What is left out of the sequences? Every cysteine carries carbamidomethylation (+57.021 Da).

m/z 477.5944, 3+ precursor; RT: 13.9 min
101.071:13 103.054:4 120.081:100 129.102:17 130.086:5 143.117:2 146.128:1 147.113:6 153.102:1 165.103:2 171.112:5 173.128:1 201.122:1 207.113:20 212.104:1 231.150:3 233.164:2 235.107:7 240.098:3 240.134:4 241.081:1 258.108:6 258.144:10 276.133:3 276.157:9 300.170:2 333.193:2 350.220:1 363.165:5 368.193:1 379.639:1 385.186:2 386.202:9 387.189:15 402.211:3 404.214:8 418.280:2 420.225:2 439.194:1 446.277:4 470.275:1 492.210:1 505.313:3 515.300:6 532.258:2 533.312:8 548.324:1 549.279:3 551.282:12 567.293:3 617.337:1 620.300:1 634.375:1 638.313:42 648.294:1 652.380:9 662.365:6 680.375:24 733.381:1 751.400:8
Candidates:
  KFGISFLSFQEK (99%)
Modified residues: none | Monoisotopic mass: 1429.7606 Da | Error: +0.6 ppm | Cleavages seen: 9 of 11 | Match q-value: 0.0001 | Order not fixed by the main ion series: K1-G3
Ion assignments:
101.071 13 imm. Q
103.054 4 unknown
120.081 100 imm. F
129.102 17 y1-H2O
130.086 5 y1-NH3
143.117 2 int. GI-CO
146.128 1 unknown
147.113 6 y1
153.102 1 unknown
165.103 2 unknown
171.112 5 int. GI
173.128 1 int. IS-CO
201.122 1 int. IS
207.113 20 int. SF-CO
212.104 1 unknown
231.150 3 unknown
233.164 2 unknown
235.107 7 int. SF
240.098 3 int. QE-H2O
240.134 4 unknown
241.081 1 unknown
258.108 6 int. QE
258.144 10 y2-H2O
276.133 3 int. FQ
276.157 9 y2
300.170 2 unknown
333.193 2 b3
350.220 1 unknown
363.165 5 int. SFQ
368.193 1 unknown
379.639 1 unknown
385.186 2 unknown
386.202 9 y3-H2O
387.189 15 y3-NH3
402.211 3 unknown
404.214 8 y3
418.280 2 a4
420.225 2 unknown
439.194 1 unknown
446.277 4 b4
470.275 1 unknown
492.210 1 int. SFQE
505.313 3 a5
515.300 6 b5-H2O
532.258 2 unknown
533.312 8 b5
548.324 1 unknown
549.279 3 unknown
551.282 12 y4
567.293 3 unknown
617.337 1 unknown
620.300 1 y5-H2O
634.375 1 unknown
638.313 42 y5
648.294 1 unknown
652.380 9 a6
662.365 6 b6-H2O
680.375 24 b6
733.381 1 y6-H2O
751.400 8 y6

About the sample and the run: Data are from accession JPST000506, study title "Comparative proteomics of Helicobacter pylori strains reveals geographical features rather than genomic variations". Enzyme: trypsin.